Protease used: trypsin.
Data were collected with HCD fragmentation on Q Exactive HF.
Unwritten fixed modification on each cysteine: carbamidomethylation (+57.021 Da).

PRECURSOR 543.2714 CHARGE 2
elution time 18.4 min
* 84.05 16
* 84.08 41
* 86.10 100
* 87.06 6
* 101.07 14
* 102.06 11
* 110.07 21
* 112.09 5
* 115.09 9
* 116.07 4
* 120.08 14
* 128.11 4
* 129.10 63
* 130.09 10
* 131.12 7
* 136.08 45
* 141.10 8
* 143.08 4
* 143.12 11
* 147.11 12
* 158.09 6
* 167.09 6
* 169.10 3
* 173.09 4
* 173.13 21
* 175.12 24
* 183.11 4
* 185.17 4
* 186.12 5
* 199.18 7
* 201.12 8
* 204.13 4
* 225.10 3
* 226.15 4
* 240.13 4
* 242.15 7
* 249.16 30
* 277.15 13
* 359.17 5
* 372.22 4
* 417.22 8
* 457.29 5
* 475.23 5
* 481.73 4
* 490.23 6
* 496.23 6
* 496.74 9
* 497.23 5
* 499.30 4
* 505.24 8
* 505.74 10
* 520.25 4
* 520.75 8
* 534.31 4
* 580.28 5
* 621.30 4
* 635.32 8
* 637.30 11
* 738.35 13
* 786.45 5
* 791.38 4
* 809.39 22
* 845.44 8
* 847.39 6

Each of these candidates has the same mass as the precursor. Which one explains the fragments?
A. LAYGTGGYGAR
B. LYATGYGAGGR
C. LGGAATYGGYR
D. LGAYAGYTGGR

The answer is B, LYATGYGAGGR.

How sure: 99%
Fragment assignments:
175.12	y1+
417.22	y5+
580.28	y6+
637.30	y7+
738.35	y8+
809.39	y9+
277.15	b2+
158.09	y1-NH3+
791.38	y9-H2O+
249.16	a2+
86.10	imm L/I
112.09	imm R-NH3
136.08	imm Y